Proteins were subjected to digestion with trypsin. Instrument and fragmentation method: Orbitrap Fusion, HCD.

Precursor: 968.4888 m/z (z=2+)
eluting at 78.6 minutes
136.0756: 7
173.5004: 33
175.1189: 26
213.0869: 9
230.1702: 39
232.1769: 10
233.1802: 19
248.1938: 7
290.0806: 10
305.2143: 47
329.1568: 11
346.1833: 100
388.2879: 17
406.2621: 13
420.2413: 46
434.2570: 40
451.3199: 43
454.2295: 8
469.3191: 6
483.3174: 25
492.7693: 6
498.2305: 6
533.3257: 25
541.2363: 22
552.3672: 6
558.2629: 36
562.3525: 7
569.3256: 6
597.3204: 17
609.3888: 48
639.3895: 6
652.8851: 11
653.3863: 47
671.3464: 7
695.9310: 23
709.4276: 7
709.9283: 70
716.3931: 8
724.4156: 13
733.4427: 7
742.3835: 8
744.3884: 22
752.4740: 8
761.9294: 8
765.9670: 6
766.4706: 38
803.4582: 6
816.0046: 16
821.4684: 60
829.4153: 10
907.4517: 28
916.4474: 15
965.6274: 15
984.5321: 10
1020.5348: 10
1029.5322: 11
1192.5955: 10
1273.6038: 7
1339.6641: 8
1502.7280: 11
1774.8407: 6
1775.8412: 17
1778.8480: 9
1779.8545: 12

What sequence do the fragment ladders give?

Charge 2+ and m/z 968.4888 put the neutral mass of the precursor at 1934.963 Da.

y series, reading in from the C-terminus, initial value water plus a proton (19.018):
y1 175.1189: +156.1011 = R
y3 346.1833: +171.0644 = a gap consistent with G + N
y5 558.2629: +212.0796 = a gap consistent with D + P
y6 671.3464: +113.0835 = L/I
y7 742.3835: +71.0371 = A
y8 829.4153: +87.0318 = S
y9 916.4474: +87.0321 = S
y10 1029.5322: +113.0848 = L/I
y11 1192.5955: +163.0633 = Y
y12 1339.6641: +147.0686 = F
y13 1502.7280: +163.0639 = Y
Delta (MH+ - last y): 433.24 = E with the terminal +304.21

With a proton (1.007) as the starting point, the b ladder from the N-terminus reads:
b1 434.2570: +433.2497 = E with the terminal +304.21
b2 597.3204: +163.0634 = Y
b3 744.3884: +147.0680 = F
b4 907.4517: +163.0633 = Y
b5 1020.5348: +113.0831 = L/I

Together the steps give [TMTpro]-EYFYLSSAL[212.0796][171.0644]R, with each open stretch written as its mass. Any L could be I.

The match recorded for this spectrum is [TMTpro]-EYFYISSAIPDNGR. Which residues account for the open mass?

212.0796 Da is PD, whose residues add up to 212.080.
171.0644 Da is NG, whose residues add up to 171.064.
Total: 1934.970 Da calculated, 1934.963 Da from the precursor.

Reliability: 99%
Peak identities:
175.1189  y1
346.1833  y3
558.2629  y5
671.3464  y6
742.3835  y7
829.4153  y8
916.4474  y9
1029.5322  y10
1192.5955  y11
1339.6641  y12
1502.7280  y13
434.2570  b1
597.3204  b2
744.3884  b3
907.4517  b4
1020.5348  b5
329.1568  y3-NH3
541.2363  y5-NH3
406.2621  a1
569.3256  a2
716.3931  a3
136.0756  Imm-Y
305.2143  cleaved tag
Likely interfering peptide: [TMTpro]-DIK[TMTpro]PENLLVC[Carbamidomethyl]EYPDGTK[TMTpro] (3+, m/z 968.54): y1 451.3199, b2 533.3257, y2 552.3672, y3 609.3888, y4 724.4156, y5 821.4684, b3 965.6274, y6 984.5321, y8 1273.6038